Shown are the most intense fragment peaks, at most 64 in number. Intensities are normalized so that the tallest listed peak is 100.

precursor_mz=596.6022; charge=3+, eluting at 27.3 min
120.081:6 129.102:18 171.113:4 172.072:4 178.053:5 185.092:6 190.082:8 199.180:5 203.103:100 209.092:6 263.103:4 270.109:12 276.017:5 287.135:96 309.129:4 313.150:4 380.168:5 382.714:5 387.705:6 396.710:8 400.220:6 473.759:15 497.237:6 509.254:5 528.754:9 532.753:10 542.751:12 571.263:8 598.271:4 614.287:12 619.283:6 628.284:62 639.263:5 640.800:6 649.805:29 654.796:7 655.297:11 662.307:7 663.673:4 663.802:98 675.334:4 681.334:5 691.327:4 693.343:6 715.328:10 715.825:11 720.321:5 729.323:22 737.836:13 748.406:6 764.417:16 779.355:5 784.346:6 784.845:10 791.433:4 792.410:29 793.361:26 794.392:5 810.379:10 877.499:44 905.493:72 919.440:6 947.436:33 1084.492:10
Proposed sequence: FDYVREHHGNAMQPS
Certainty: 99%
Theoretical neutral mass: 1786.7846 Da
Intensity explained: 45%
Cleavages seen: 10 of 14
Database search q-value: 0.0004
Observed mass: 1786.785 Da
Termini: one end was not made by the enzyme
Identified fragments: {"120.08": "F immonium", "172.07": "internal GN", "185.09": "y2-H2O", "203.10": "y2", "263.10": "b2", "309.13": "internal HGN", "313.15": "y3-H2O", "380.17": "internal HGNA", "542.75": "b8++", "571.26": "b9++", "619.28": "b10-H2O++", "628.28": "b10++", "654.80": "b11-H2O++", "655.30": "b11-H2O++ M+1", "663.80": "b11++", "681.33": "b5", "720.32": "b12-H2O++", "729.32": "b12++", "784.35": "b13-H2O++", "784.85": "b13-NH3++", "810.38": "b6", "919.44": "a7", "947.44": "b7", "1084.49": "b8"}

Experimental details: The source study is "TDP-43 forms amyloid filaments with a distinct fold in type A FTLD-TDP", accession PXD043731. Sample origin: Homo sapiens. The proteins were cleaved with chymotrypsin. Mass spectrometer Orbitrap Eclipse, fragmentation HCD.